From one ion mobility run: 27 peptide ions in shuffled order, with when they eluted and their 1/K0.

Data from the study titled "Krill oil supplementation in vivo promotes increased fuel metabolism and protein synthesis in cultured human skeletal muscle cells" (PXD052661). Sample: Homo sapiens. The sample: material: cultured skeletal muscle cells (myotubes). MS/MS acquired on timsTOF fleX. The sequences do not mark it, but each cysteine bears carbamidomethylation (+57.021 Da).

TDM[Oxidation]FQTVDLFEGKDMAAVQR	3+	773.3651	35.4	0.888
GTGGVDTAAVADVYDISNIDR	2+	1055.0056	38.6	1.083
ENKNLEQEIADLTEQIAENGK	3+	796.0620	50.4	0.919
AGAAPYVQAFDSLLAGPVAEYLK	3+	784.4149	61.1	0.955
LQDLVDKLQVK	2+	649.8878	24.8	0.897
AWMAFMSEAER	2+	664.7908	34.5	0.877
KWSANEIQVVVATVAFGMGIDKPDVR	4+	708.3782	56.2	0.889
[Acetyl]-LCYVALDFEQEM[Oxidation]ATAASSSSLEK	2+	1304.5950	52.8	1.219
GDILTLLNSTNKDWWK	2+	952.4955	48.6	1.079
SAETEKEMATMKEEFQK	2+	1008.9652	18.3	1.074
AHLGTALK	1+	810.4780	8.0	1.197
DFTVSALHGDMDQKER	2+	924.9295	20.9	1.029
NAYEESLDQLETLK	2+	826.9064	34.0	0.985
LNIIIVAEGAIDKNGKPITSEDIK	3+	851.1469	40.6	0.958
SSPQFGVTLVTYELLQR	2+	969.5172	51.6	1.062
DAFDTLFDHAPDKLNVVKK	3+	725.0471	33.7	0.901
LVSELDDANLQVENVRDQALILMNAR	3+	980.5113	49.7	0.969
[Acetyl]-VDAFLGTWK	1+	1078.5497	54.6	1.274
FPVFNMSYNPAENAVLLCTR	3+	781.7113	51.4	0.923
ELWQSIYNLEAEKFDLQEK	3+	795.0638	46.6	0.924
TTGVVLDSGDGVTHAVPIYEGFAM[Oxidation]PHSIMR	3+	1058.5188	38.3	1.146
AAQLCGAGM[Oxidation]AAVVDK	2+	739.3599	16.0	0.927
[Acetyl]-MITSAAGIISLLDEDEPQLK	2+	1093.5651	65.4	1.226
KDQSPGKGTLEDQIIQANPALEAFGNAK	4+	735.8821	36.9	0.903
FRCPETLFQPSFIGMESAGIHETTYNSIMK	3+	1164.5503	43.9	1.039
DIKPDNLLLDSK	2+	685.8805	27.3	0.904
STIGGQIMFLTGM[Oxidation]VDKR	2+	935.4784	40.2	1.116